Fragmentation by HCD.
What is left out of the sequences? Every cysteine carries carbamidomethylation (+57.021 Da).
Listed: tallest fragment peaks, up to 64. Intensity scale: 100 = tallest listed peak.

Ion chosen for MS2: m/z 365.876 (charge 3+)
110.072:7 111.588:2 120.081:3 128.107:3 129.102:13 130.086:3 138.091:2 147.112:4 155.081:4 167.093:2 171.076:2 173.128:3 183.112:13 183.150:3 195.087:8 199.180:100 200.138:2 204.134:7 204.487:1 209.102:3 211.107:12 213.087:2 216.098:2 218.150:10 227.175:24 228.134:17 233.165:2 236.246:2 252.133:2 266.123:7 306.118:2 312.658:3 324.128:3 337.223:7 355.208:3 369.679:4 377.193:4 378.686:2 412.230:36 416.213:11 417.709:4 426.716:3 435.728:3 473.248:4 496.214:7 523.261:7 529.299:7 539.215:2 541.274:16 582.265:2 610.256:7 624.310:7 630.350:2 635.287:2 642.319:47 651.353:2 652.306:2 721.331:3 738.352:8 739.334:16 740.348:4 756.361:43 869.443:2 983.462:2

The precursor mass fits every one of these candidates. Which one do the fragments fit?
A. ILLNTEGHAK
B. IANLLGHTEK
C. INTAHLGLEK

The peptide is ILLNTEGHAK (A). The counts of b and y ions that match are 10 for A, 1 for B and 2 for C.

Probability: 0.99
Fragment assignments: 110.072 Imm-H; 129.102 y1-H2O; 130.086 y1-NH3; 147.112 y1; 167.093 internal GH-CO; 195.087 internal GH; 199.180 a2; 200.138 y2-H2O; 209.102 internal HA; 216.098 internal NT; 218.150 y2; 227.175 b2; 228.134 internal LN; 266.123 internal GHA; 306.118 internal EGH-H2O; 312.658 y6-H2O++; 324.128 internal EGH; 355.208 y3; 369.679 y7-H2O++; 378.686 y7++; 412.230 y4; 426.716 y8-NH3++; 523.261 y5-H2O; 541.274 y5; 624.310 y6-H2O; 642.319 y6; 738.352 y7-H2O; 739.334 y7-NH3; 756.361 y7; 869.443 y8